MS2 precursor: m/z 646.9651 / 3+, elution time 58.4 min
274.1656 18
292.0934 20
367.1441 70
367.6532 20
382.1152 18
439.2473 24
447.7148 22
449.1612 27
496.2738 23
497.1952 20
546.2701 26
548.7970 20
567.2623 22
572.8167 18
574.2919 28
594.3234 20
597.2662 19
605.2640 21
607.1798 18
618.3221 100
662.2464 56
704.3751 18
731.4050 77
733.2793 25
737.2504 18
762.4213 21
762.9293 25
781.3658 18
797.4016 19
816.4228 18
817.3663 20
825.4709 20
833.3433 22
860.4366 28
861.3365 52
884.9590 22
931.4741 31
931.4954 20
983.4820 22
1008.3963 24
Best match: C[+71.0371]C[+71.0371]QANAQFAEISENLR
Confidence in the match: high
Neutral mass: 1937.873 Da
Assigned peaks:
618.3221,y5
731.4050,y6
662.2464,b5
861.3365,b7
931.4741,y8
860.4366,y7
449.1612,a3
733.2793,b6
1008.3963,b8
833.3433,a7

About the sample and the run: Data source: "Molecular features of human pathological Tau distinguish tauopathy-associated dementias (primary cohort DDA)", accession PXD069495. The analysed material came from Homo sapiens. Conditions of this sample: material: cerebral cortex; clinical group: Alzheimer disease; extract: sarkosyl-insoluble fraction. Digestion of the proteins employed trypsin. Instrument | timsTOF Pro.